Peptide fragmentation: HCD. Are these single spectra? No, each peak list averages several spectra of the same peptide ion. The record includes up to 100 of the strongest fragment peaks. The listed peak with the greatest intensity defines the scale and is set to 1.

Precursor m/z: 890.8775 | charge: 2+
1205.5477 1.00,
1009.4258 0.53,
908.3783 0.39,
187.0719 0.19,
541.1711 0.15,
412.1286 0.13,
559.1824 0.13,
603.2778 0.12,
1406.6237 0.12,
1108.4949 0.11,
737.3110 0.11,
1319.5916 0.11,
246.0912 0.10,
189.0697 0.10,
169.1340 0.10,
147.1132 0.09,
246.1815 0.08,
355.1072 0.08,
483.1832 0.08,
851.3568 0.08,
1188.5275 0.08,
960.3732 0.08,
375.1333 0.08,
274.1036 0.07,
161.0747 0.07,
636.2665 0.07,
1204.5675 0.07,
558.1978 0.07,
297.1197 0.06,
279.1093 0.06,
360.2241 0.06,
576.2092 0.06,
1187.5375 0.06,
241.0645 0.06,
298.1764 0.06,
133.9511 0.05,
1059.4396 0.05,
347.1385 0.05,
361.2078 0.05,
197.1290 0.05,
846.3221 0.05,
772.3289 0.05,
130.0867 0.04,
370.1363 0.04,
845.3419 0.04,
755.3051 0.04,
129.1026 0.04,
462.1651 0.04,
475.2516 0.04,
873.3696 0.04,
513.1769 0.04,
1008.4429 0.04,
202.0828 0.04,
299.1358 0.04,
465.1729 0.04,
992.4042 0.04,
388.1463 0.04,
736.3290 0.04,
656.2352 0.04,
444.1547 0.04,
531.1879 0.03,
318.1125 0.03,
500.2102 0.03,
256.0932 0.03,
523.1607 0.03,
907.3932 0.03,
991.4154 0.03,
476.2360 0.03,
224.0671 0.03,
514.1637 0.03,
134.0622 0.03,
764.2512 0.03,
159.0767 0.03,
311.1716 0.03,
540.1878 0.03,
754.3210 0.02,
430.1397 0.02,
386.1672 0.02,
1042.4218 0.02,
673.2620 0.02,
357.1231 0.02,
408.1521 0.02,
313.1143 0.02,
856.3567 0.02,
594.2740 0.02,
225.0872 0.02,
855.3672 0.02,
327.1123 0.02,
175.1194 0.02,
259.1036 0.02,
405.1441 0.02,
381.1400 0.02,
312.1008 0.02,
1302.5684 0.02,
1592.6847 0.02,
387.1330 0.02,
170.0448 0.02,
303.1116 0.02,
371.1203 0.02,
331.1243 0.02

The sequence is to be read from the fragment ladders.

The 2+ precursor at m/z 890.8775 corresponds to a neutral mass of 1779.740 Da.

y series read C-terminus first; origin at water plus a proton (19.018):
y1 147.1132: +128.0954 = K
y2 246.1815: +99.0683 = V
y3 361.2078: +115.0263 = a mass that would fit D
y4 476.2360: +115.0282 = D
y? 636.2665: +160.0305 = a gap, perhaps C + G
y? 737.3110: +101.0445 = T
y? 851.3568: +114.0458 = N
y? 908.3783: +57.0215 = G
y? 1009.4258: +101.0475 = T
y? 1108.4949: +99.0691 = V
y? 1205.5477: +97.0528 = P
y? 1319.5916: +114.0439 = N
y? 1406.6237: +87.0321 = S
y? 1592.6847: +186.0610 = a gap, perhaps W, or A + D, or E + G
Remainder from the last y ion to MH+: 188.06 = a gap, perhaps G + M, or S + T

Reading from the N-terminal end, the b series starts at a proton (1.007):
b2 189.0697: +188.0624 = a gap, perhaps G + M, or S + T
b3 246.0912: +57.0215 = G
b4 375.1333: +129.0421 = E
b5 462.1651: +87.0318 = S
b6 576.2092: +114.0441 = N
b7 673.2620: +97.0528 = P
b8 772.3289: +99.0669 = V
b9 873.3696: +101.0407 = T

Putting the steps together: [gap 188.0624]GESNPVTGNT[gap 160.0305]D[gap 115.0263]VK. This is not a full sequence.

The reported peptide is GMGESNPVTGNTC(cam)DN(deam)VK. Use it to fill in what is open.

Gap 188.0624 -> GM (188.062)
Gap 160.0305 -> C(cam) (160.031)
Gap 115.0263 -> N(deam) (115.027)
Total: 1779.740 Da calculated, 1779.740 Da from the precursor.

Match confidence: probable
Peak identities: y1 at 147.1132, y2 at 246.1815, y3 at 361.2078, y4 at 476.2360, y5 at 636.2665, y6 at 737.3110, y7 at 851.3568, y8 at 908.3783, y9 at 1009.4258, y10 at 1108.4949, y11 at 1205.5477, y11^2 at 603.2778, y12 at 1319.5916, y13 at 1406.6237, y15 at 1592.6847, b2 at 189.0697, b3 at 246.0912, b4 at 375.1333, b5 at 462.1651, b6 at 576.2092, b7 at 673.2620, b8 at 772.3289, b9 at 873.3696, y1-H2O at 129.1026, y1-NH3 at 130.0867, y9-H2O at 991.4154, y9-NH3 at 992.4042, y11-H2O at 1187.5375, y11-NH3 at 1188.5275, y11-H2O^2 at 594.2740, y12-NH3 at 1302.5684, b4-H2O at 357.1231, b5-H2O at 444.1547, b6-H2O at 558.1978, b6-NH3 at 559.1824, b7-NH3 at 656.2352, b8-H2O at 754.3210, b8-NH3 at 755.3051, b9-H2O at 855.3672, b9-NH3 at 856.3567, a2 at 161.0747, a4 at 347.1385, int(TG) at 159.0767, int(PV-CO) at 169.1340, int(GE) at 187.0719, int(PV) at 197.1290, int(SN) at 202.0828, int(GES-H2O) at 256.0932, int(GES) at 274.1036, int(PVT) at 298.1764, int(SNP) at 299.1358, int(NPV) at 311.1716, int(ESN-H2O) at 313.1143, int(MGE) at 318.1125, int(ESN) at 331.1243, int(GESN) at 388.1463, int(MGES) at 405.1441